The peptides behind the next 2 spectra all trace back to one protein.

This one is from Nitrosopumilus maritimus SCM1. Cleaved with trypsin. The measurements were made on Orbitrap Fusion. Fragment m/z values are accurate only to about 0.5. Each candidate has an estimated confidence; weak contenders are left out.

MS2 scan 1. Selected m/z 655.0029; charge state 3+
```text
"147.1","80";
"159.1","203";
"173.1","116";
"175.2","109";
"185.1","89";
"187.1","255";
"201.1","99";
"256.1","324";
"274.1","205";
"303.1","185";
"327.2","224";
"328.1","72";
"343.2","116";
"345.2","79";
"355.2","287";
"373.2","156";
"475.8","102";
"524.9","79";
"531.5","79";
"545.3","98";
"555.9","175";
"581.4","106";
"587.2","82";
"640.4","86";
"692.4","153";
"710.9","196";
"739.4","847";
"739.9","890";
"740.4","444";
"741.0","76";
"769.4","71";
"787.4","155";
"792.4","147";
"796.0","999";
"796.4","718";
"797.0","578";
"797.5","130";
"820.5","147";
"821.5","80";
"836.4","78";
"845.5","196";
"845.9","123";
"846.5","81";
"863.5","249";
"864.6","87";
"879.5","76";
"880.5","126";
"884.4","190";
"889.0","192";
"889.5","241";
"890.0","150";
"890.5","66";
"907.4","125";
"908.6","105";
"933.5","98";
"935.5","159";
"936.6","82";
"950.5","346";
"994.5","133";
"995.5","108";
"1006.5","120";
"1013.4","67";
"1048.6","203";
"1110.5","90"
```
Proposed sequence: ADSVIGNEELDKFGANKR
ID confidence: very high, 99%
What each peak is:
- 159.1: a2
- 175.2: y1
- 187.1: b2
- 256.1: b3-H2O
- 274.1: b3
- 303.1: y2
- 345.2: a4
- 355.2: b4-H2O
- 373.2: b4
- 524.9: y9++
- 545.3: y5
- 692.4: y6
- 710.9: y12++
- 739.4: y13++
- 769.4: b8-NH3
- 796.0: y14++
- 820.5: y7
- 821.5: y7 isotope
- 836.4: y15-H2O++
- 845.5: y15++
- 889.0: y16++
- 935.5: y8
- 936.6: y8 isotope
- 1048.6: y9

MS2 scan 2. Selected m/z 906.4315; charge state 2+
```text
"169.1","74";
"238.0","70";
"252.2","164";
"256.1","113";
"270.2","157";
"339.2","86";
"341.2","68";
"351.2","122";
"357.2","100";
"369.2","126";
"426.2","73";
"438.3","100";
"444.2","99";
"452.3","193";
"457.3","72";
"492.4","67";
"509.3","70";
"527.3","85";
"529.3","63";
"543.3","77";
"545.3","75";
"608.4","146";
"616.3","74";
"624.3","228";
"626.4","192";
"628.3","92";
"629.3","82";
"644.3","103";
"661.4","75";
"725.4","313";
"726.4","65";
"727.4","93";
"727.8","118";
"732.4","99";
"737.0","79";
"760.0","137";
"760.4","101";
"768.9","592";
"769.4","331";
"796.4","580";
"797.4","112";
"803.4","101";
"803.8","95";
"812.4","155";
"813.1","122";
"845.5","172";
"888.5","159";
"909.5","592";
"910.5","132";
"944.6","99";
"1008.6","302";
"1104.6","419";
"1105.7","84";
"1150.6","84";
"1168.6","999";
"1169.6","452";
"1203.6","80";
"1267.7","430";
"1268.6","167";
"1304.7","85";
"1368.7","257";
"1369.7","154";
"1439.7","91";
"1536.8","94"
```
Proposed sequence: TSSPATVC[Carbamidomethyl]VIATGDM[Oxidation]GTK
ID confidence: very high, 99%
What each peak is:
- 426.2: b5-H2O
- 444.2: b5
- 452.3: y4
- 527.3: b6-H2O
- 545.3: b6
- 616.3: a7
- 624.3: y6
- 626.4: b7-H2O
- 644.3: b7
- 725.4: y7
- 726.4: y7 isotope
- 760.0: y15-H2O++
- 768.9: y15++
- 796.4: y8
- 797.4: y8 isotope
- 812.4: y16++
- 909.5: y9
- 910.5: y9 isotope
- 1008.6: y10
- 1150.6: y11-H2O
- 1168.6: y11
- 1169.6: y11 isotope
- 1267.7: y12
- 1268.6: y12 isotope
- 1368.7: y13
- 1369.7: y13 isotope
- 1439.7: y14
- 1536.8: y15

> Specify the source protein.
Large ribosomal subunit protein uL1 (rpl1, A9A579).

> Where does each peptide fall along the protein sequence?
TSSPATVCVIATGDMGTK (53-70), ADSVIGNEELDKFGANKR (76-93).

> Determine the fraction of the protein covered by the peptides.
36 of 220 residues; coverage 16%.